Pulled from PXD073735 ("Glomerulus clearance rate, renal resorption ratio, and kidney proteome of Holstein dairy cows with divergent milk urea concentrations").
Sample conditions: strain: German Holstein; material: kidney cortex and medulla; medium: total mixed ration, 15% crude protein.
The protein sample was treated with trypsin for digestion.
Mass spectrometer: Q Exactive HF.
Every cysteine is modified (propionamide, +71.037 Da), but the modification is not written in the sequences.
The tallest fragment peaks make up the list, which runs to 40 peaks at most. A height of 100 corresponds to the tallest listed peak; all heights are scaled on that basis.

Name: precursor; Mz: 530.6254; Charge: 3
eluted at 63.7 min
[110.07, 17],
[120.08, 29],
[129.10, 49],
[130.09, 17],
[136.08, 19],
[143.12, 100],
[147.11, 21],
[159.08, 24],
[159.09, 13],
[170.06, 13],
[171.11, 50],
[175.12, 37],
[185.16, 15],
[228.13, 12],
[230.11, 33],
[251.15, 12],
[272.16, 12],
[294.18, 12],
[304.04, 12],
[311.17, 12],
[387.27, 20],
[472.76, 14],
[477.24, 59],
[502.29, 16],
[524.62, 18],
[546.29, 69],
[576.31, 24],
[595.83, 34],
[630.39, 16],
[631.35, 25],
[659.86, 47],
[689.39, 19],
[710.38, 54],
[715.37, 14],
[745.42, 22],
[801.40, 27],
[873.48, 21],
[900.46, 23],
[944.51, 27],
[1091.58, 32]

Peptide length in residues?
Its length is 15 residues.

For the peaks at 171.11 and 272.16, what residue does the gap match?
Peak-to-peak difference 101.05; matches threonine (T), residue mass 101.05.

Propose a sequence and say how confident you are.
{"GLTGAVFAQDKDVLR": "99%"}

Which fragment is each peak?
m/z 120.08: F immonium
m/z 143.12: a2
m/z 159.08: TG internal
m/z 171.11: b2
m/z 175.12: y1
m/z 228.13: GAV internal
m/z 230.11: TGA internal
m/z 272.16: b3
m/z 311.17: b4-H2O
m/z 387.27: y3
m/z 472.76: y8²⁺
m/z 502.29: y4
m/z 524.62: prec-H2O³⁺
m/z 546.29: y9²⁺
m/z 595.83: y10²⁺
m/z 630.39: y5
m/z 631.35: y11²⁺
m/z 659.86: y12²⁺
m/z 710.38: y13²⁺
m/z 745.42: y6
m/z 873.48: y7
m/z 944.51: y8
m/z 1091.58: y9